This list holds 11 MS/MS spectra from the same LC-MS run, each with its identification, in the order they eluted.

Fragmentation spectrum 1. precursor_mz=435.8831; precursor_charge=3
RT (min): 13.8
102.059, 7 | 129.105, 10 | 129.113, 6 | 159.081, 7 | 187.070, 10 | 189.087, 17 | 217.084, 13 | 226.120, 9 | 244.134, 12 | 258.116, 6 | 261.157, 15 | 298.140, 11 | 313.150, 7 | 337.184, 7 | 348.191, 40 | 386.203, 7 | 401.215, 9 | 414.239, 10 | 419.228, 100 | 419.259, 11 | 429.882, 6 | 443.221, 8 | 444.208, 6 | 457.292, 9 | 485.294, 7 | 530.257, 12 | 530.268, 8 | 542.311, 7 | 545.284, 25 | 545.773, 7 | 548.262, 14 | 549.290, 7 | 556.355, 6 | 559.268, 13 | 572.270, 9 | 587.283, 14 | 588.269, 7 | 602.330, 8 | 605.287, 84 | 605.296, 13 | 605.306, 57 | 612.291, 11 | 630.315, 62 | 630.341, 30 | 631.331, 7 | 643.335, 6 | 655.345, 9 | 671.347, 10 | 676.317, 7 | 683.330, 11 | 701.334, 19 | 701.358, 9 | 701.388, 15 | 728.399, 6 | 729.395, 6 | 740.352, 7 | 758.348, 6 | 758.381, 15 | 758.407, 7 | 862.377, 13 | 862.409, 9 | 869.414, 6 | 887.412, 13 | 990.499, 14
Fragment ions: 129.105 is y1-H2O+, 159.081 is internal AS, 187.070 is internal DA, 189.087 is a2+, 217.084 is b2+, 244.134 is y2-NH3+, 261.157 is y2+, 298.140 is b3-H2O+, 348.191 is y3+, 386.203 is internal KDAA, 401.215 is y4-H2O+, 414.239 is internal VKDA, 419.228 is y4+, 429.882 is precursor-H2O+++, 444.208 is b9++, 530.257 is y5-H2O+, 545.284 is y11++, 548.262 is y5+, 559.268 is b5+, 587.283 is y6-H2O+, 588.269 is y6-NH3+, 605.287 is y6+, 612.291 is b6-H2O+, 630.315 is b6+, 676.317 is y7+, 683.330 is b7-H2O+, 701.358 is b7+, 740.352 is b8-H2O+, 758.381 is b8+, 862.377 is y9+, 869.414 is b9-H2O+, 887.412 is b9+, 990.499 is y10+
Top hit: DTVKDAAGEASNK
How sure: secure
PTMs: none
Precursor error: +5.1 ppm

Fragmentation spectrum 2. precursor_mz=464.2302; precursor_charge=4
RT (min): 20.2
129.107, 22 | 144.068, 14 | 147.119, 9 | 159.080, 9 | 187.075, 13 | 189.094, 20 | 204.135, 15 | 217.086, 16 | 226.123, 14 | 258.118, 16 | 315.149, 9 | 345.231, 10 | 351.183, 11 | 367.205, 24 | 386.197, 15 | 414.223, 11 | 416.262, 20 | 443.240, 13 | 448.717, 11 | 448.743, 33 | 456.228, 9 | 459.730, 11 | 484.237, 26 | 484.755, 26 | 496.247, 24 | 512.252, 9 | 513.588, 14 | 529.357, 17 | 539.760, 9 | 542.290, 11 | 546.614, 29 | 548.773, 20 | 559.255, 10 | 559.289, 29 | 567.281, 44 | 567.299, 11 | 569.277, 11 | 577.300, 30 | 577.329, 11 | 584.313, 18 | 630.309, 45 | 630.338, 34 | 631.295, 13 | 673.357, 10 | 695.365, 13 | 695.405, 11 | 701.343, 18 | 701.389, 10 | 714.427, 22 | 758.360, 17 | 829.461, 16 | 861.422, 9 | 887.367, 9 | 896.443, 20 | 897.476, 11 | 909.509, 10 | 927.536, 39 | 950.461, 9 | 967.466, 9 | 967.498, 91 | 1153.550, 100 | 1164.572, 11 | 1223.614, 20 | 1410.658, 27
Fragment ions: 159.080 is internal AS, 187.075 is internal DA, 189.094 is a2+, 204.135 is y2+, 217.086 is b2+, 351.183 is b7++, 367.205 is y3+, 448.717 is y8++, 459.730 is precursor-H2O++++, 484.237 is y9++, 496.247 is y4+, 513.588 is y15+++, 539.760 is y10-H2O++, 546.614 is y16+++, 548.773 is y10++, 559.255 is b5+, 567.281 is y5+, 577.300 is y11++, 630.309 is b6+, 673.357 is a7+, 695.365 is y6+, 701.343 is b7+, 758.360 is b8+, 861.422 is y17-NH3++, 896.443 is y8+, 950.461 is y9-NH3+, 967.498 is y9+, 1153.550 is y11+, 1410.658 is y14+
Top hit: DTVKDAAGEASNKAEYGK
How sure: secure
PTMs: none
Precursor error: +6.1 ppm

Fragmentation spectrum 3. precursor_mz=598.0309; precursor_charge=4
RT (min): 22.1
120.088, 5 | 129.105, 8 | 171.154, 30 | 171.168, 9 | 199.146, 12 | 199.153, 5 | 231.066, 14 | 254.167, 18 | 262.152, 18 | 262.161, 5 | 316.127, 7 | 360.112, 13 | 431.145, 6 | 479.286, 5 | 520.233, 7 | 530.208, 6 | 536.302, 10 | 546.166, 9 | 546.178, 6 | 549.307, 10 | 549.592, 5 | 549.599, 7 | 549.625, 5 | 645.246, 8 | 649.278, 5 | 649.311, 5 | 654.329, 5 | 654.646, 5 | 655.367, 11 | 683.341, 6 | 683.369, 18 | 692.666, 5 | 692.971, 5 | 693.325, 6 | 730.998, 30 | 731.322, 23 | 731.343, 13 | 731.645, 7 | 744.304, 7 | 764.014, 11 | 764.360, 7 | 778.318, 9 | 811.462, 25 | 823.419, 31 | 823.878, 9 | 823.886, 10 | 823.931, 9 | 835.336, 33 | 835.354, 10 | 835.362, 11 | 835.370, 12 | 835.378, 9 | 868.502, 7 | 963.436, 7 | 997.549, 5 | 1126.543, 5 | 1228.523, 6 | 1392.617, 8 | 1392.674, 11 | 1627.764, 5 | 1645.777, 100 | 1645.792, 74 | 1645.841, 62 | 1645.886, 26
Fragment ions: 171.154 is a2+, 199.146 is b2+, 262.152 is y2+, 316.127 is y5-H2O++, 431.145 is internal DDEA, 520.233 is y4+, 536.302 is internal PRPQG, 649.278 is y5+, 683.369 is internal PRPQGF, 692.666 is y18+++, 730.998 is y19+++, 731.322 is y19+++ isotope, 731.343 is y19+++ isotope, 731.645 is y19+++ 2nd isotope, 744.304 is b7+, 764.014 is y20+++, 764.360 is y20+++ isotope, 778.318 is y6+, 823.419 is y14++, 823.931 is y14++ isotope, 835.336 is y7+, 963.436 is y8+, 1392.617 is y12+, 1627.764 is y14-H2O+, 1645.792 is y14+
Top hit: VVDDEADPRPQGFKGEEEESR
How sure: secure
PTMs: none
Precursor error: +4.8 ppm

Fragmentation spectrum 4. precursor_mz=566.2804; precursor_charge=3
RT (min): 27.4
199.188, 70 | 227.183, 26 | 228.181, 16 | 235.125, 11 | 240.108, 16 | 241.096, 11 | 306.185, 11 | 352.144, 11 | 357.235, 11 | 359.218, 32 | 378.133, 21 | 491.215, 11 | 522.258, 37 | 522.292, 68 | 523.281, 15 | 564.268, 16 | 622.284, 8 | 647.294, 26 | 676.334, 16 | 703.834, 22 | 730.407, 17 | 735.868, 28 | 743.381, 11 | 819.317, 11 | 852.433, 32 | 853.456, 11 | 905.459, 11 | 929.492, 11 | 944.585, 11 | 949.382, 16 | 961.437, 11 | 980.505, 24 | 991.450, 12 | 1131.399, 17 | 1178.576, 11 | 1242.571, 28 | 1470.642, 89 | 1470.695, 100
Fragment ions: 199.188 is a2+, 227.183 is b2+, 359.218 is y3+, 522.258 is y4+, 564.268 is y9++, 703.834 is y12-CH4SO++, 735.868 is y12++, 852.433 is y7+, 980.505 is y8+, 1178.576 is y10-CH4SO+, 1242.571 is y10+, 1470.642 is y12+
Top hit: LLLDDM[Oxidation]QKSDYPSR
How sure: probable
PTMs: oxidation on M6
Precursor error: +3.3 ppm

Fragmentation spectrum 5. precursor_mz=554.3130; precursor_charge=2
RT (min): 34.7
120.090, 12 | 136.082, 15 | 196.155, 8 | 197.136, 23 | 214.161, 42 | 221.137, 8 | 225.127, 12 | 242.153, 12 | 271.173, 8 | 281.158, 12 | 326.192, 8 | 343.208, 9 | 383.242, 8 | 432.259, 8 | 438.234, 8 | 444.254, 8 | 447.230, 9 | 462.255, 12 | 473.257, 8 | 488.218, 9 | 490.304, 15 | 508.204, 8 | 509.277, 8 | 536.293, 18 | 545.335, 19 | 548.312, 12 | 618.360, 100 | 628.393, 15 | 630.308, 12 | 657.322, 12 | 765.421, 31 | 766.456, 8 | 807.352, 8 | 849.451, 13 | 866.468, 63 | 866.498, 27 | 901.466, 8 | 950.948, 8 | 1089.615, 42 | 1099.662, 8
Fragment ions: 214.161 is a2+, 225.127 is b2-NH3+, 242.153 is b2+, 271.173 is y2-NH3+, 343.208 is b3+, 473.257 is b4-NH3+, 490.304 is y4+, 618.360 is y6+, 765.421 is y7+, 849.451 is y8-NH3+, 866.468 is y8+
Top hit: QLTFGATTLR
How sure: probable
PTMs: none
Precursor error: +2.7 ppm

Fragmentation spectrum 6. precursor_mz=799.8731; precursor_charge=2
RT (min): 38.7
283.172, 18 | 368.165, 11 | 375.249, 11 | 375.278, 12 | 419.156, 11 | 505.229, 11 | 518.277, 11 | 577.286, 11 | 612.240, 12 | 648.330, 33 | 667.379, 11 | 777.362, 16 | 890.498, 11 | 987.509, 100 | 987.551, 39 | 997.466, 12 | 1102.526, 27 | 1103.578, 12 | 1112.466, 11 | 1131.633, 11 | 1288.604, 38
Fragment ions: 368.165 is b3+, 375.249 is y3+, 612.240 is b5+, 648.330 is y6+, 777.362 is y7+, 987.509 is y9+, 1102.526 is y10+, 1288.604 is y12+
Top hit: FYGEDPLESADLSR
How sure: secure
PTMs: none
Precursor error: +3.5 ppm

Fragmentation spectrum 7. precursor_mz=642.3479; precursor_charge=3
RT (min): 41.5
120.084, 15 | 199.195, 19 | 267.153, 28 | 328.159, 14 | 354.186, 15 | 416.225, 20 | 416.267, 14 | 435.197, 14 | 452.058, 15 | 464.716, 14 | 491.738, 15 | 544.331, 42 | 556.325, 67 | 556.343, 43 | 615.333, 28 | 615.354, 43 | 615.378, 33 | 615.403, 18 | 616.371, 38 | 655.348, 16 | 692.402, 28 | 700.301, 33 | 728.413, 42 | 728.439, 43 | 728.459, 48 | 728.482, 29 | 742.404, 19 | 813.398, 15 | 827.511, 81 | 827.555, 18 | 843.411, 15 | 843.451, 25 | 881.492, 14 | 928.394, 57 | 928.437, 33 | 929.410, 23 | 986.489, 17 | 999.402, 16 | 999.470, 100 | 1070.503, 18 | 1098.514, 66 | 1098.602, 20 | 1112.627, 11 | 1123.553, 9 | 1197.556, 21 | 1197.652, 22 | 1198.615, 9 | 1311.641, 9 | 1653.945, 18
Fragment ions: 328.159 is internal AQQ, 416.267 is y3+, 464.716 is b8++, 544.331 is y4+, 615.354 is y5+, 700.301 is b6+, 728.439 is y6+, 813.398 is b7+, 827.511 is y7+, 928.394 is b8+, 929.410 is b8+ isotope, 999.470 is b9+, 1098.514 is b10+, 1112.627 is y10+, 1197.556 is b11+
Top hit: ANRNDELDAVVLAQQLR
How sure: secure
PTMs: none
Precursor error: +4.8 ppm

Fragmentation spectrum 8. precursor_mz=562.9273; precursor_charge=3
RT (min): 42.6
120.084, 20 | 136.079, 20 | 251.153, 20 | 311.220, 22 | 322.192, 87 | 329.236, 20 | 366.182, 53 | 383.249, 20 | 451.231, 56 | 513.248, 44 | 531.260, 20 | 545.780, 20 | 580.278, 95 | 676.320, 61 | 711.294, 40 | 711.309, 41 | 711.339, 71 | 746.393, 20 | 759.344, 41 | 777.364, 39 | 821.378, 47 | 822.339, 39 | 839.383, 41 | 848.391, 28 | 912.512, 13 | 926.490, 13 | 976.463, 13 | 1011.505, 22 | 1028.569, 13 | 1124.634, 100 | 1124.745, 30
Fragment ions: 120.084 is imm. F, 136.079 is imm. Y, 251.153 is internal LH, 322.192 is y2+, 366.182 is b3+, 451.231 is y3+, 513.248 is b4+, 580.278 is y4+, 676.320 is b5+, 711.309 is y5+, 759.344 is b6-H2O+, 777.364 is b6+, 821.378 is y6-H2O+, 822.339 is y6-NH3+, 839.383 is y6+, 848.391 is b7+, 976.463 is b8+
Top hit: DLHFYTAQMEEFR
How sure: secure
PTMs: none
Precursor error: +5.5 ppm

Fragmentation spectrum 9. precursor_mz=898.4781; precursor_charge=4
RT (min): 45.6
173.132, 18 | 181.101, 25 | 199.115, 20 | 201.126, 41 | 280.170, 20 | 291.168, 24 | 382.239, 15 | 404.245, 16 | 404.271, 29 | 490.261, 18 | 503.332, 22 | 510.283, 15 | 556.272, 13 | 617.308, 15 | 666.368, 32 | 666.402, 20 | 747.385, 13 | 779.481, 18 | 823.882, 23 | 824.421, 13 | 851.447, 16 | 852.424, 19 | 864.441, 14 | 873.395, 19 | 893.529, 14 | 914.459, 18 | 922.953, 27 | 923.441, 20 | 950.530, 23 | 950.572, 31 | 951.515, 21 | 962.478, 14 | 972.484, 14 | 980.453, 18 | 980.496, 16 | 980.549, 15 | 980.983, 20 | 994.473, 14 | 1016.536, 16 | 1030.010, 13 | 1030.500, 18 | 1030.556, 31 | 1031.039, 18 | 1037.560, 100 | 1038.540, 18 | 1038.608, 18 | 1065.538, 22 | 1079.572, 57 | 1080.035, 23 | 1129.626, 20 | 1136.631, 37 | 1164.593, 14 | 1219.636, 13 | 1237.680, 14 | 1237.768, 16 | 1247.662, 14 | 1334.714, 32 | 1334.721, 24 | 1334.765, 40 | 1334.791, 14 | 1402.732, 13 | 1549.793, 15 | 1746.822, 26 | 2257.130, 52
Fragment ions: 173.132 is a2+, 201.126 is b2+, 291.168 is y3+, 404.245 is y4+, 490.261 is internal NIYV, 503.332 is y5+, 510.283 is y10-H2O++, 556.272 is internal PTVSGN, 666.368 is y6+, 779.481 is y7+, 893.529 is b8+, 914.459 is b18-NH3++, 922.953 is b18++, 923.441 is b18++ isotope, 950.530 is y9+, 980.496 is b19++, 980.983 is b19++ isotope, 1030.010 is b20++, 1030.500 is b20++ isotope, 1037.560 is y10+, 1079.572 is b21++, 1136.631 is y11+, 1164.593 is b11+, 1219.636 is y12-H2O+, 1237.680 is y12+, 1334.721 is y13+, 1549.793 is b15+, 2257.130 is b22+
Top hit: SLIPQRPTVGDVNGDGHTDVVVPTVSGNIYVLSGK
How sure: secure
PTMs: none
Precursor error: +2.6 ppm

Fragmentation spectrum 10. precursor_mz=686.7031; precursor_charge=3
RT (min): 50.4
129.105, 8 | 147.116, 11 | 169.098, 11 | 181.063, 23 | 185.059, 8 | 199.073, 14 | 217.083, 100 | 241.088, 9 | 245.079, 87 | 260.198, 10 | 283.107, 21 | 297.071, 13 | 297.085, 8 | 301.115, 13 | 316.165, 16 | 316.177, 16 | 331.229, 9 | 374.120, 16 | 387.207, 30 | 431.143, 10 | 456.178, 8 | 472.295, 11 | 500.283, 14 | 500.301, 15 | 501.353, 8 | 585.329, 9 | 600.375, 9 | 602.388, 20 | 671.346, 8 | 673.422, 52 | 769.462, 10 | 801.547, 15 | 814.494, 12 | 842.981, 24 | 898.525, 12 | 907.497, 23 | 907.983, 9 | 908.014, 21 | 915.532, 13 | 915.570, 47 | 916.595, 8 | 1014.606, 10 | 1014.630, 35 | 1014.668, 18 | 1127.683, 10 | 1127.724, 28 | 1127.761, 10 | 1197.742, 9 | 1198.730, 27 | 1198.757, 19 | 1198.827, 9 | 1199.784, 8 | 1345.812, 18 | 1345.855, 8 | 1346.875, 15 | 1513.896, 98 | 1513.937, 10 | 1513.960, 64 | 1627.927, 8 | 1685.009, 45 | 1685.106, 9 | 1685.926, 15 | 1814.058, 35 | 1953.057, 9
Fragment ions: 129.105 is y1-H2O+, 147.116 is y1+, 169.098 is internal PA, 217.083 is a2+, 245.079 is b2+, 260.198 is y2+, 283.107 is internal EGN-H2O, 301.115 is internal EGN, 316.165 is internal PAF, 331.229 is y3+, 374.120 is b3+, 387.207 is internal PAFA, 431.143 is b4+, 500.283 is internal PAFAL, 501.353 is y5+, 602.388 is y6+, 673.422 is y7+, 801.547 is y8+, 814.494 is y16++, 842.981 is y17++, 898.525 is y9-NH3+, 907.497 is y18++, 915.570 is y9+, 1014.630 is y10+, 1127.724 is y11+, 1198.757 is y12+, 1345.812 is y13+, 1513.896 is y15+, 1627.927 is y16+, 1685.009 is y17+, 1814.058 is y18+
Top hit: DEEGNPAFALVNKATGLAIK
How sure: secure
PTMs: none
Precursor error: +4.0 ppm

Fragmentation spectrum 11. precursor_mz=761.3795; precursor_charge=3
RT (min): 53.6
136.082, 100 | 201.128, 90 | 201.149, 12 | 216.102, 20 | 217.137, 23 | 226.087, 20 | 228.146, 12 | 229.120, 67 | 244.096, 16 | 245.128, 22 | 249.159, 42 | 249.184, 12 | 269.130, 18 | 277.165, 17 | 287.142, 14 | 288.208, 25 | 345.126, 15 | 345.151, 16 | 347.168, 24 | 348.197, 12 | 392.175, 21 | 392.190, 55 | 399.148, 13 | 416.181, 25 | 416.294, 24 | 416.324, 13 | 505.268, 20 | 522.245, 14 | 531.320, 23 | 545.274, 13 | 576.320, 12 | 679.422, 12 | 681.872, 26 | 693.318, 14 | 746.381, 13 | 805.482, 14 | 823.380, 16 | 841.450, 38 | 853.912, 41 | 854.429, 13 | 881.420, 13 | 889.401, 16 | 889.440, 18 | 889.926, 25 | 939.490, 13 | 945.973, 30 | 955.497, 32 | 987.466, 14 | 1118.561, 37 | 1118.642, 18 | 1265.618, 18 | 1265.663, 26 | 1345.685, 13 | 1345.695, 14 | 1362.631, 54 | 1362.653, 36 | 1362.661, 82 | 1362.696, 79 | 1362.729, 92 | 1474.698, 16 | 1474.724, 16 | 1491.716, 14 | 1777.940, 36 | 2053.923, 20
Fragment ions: 201.128 is a2+, 229.120 is b2+, 288.208 is y2+, 348.197 is internal YIA, 392.175 is b3+, 416.181 is internal ATNE, 416.294 is y3+, 505.268 is b4+, 531.320 is y4+, 576.320 is b5+, 681.872 is y10++, 746.381 is y11++, 841.450 is y6+, 853.912 is y13++, 889.440 is y14++, 945.973 is y15++, 955.497 is y7+, 1118.561 is y8+, 1265.618 is y9+, 1345.685 is y10-NH3+, 1362.696 is y10+, 1474.698 is y11-NH3+, 1491.716 is y11+, 2053.923 is y16+
Top hit: DLYIATNEPFYNYFDKLR
How sure: secure
PTMs: none
Precursor error: +4.9 ppm

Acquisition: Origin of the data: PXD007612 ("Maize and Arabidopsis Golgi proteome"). Species in the dataset: Arabidopsis thaliana and Zea mays. The peptides result from digestion with trypsin. What were the spectra measured on? TripleTOF 5600.